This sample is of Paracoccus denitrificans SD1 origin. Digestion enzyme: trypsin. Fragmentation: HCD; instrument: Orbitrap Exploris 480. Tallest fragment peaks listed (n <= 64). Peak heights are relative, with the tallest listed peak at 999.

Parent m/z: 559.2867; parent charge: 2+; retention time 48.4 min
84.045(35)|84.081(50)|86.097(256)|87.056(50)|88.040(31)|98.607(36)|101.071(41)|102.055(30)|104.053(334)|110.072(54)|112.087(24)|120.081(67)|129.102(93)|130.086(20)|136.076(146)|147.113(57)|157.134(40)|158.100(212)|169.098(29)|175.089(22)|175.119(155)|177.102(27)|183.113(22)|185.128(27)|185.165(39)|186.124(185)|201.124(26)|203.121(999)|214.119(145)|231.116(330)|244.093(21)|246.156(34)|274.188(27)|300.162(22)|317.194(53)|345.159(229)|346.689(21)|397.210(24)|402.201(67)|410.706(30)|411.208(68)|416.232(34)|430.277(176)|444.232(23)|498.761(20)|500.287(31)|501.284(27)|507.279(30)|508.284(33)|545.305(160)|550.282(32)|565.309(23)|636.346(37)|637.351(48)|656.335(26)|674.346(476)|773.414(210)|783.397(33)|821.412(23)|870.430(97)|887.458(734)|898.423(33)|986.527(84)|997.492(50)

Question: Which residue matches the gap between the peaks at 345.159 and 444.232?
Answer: Subtraction gives 99.073, which matches the residue mass of valine (V) (99.068).

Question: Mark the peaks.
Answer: 175.119 = y1, 246.156 = y2, 317.194 = y3, 430.277 = y4, 545.305 = y5, 674.346 = y6, 773.414 = y7, 887.458 = y8, 986.527 = y9, 231.116 = b2, 345.159 = b3, 444.232 = b4, 656.335 = y6-H2O, 870.430 = y8-NH3, 203.121 = a2, 416.232 = a4, 550.282 = precursor-H2O++, 157.134 = LA-CO internal, 185.128 = LA internal, 186.124 = VN-CO internal, 214.119 = VN internal, 84.045 = imm(E-H2O), 86.097 = imm(L/I), 87.056 = imm(N), 88.040 = imm(D), 102.055 = imm(E), 104.053 = imm(M), 112.087 = imm(R-NH3)

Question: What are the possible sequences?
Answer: MVNVEDLAAR - firm, 99%

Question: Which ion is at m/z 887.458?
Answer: m/z 887.458 is due to y8, that is, the last 8 residues (NVEDLAAR), charge 1+.

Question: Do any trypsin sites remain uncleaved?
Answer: Zero missed sites.